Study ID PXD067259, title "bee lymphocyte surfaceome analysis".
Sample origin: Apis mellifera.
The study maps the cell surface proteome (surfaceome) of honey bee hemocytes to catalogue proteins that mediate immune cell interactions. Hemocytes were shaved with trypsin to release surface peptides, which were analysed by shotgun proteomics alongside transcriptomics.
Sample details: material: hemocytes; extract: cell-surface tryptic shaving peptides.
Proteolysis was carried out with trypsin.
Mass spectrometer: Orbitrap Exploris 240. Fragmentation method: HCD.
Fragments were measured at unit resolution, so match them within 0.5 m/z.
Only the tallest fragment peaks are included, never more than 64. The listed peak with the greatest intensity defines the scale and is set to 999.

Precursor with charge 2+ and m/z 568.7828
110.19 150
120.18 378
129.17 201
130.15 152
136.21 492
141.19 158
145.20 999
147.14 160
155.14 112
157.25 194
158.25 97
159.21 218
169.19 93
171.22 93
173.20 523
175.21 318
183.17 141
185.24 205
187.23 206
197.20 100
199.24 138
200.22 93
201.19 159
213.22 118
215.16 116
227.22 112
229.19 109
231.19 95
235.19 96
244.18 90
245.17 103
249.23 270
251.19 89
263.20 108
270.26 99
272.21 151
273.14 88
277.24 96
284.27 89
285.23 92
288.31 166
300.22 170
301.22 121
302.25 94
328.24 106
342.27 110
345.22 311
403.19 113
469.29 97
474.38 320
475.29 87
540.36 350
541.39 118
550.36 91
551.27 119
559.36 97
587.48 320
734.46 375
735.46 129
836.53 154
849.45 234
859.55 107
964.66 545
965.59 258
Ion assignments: y1 175.21 | y3 345.22 | y4 474.38 | y5 587.48 | y6 734.46 | y8 964.66 | b2 173.20 | b4 403.19 | b5 550.36 | y1-18 157.25 | b2-18 155.14 | a2 145.20 | y2-18 or b3-18 270.26 | y2 or b3 288.31 | b8 or y7 849.45 | immonium F 120.18 | y4 isotope 475.29 | y6 isotope 735.46 | y8 isotope 965.59
Assignment: TADDFIEGLR (very high, 99%)
PTMs: none; Theoretical neutral mass: 1135.5510 Da; Precursor mass error: +0.1 ppm; Cleavages seen: 6 of 9; Measured neutral mass: 1135.551 Da; Peptide ends: one end was not made by the enzyme; Order not fixed by the main ion series: T1-A2, G8-L9